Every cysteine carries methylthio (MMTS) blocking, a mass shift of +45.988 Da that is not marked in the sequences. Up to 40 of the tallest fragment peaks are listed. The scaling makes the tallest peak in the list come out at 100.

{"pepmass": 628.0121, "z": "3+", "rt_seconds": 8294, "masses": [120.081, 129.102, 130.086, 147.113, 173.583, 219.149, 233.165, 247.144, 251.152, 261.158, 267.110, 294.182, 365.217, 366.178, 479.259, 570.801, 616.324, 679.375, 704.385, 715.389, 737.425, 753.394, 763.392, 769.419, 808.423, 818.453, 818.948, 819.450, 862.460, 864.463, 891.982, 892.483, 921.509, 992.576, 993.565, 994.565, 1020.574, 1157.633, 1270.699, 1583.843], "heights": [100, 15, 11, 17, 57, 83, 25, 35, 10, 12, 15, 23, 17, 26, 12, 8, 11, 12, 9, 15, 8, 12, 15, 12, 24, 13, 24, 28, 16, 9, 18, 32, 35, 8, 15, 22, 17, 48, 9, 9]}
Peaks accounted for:
| m/z | ion |
|---|---|
| 120.08 | immonium F |
| 129.10 | y1-H2O |
| 130.09 | y1-NH3 |
| 147.11 | y1 |
| 219.15 | a2 |
| 247.14 | b2 |
| 251.15 | int. HI |
| 267.11 | int. EH |
| 294.18 | y2 |
| 365.22 | y3 |
| 366.18 | int. VEH |
| 479.26 | int. VEHI |
| 570.80 | y10-NH3^2 |
| 679.38 | y6 |
| 704.39 | y12^2 |
| 808.42 | y7 |
| 818.45 | y14^2 |
| 818.95 | y14^2 13C |
| 819.45 | y14^2 13C2 |
| 862.46 | b7 |
| 891.98 | y15^2 |
| 892.48 | y15^2 13C |
| 921.51 | y8 |
| 1020.57 | y9 |
| 1157.63 | y10 |
| 1270.70 | y11 |
Best match: VFVEHIHVLENSLAFK (confidence 99%)
Modifications: none; Chemical formula: C89H136N22O23; Bond coverage: 12 of 15; Protein match: Major urinary protein 4 (Mup4, P11590); Residues: 56-71; Stretches of unproven order: V3-E4, N11-L13

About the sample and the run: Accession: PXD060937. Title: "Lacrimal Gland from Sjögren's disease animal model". In terms of species, the sample is from Mus musculus. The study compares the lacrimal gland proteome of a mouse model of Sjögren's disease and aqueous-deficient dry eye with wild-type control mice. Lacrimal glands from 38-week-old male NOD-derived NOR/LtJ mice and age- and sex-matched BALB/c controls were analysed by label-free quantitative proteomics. Recorded for this sample: material: lacrimal gland; strain: BALB/c; health: healthy control; time: 38 weeks of age; extract: urea lysate, S-Trap tryptic digest. Protease used: trypsin. Which instrument and fragmentation? Orbitrap Fusion ETD and HCD.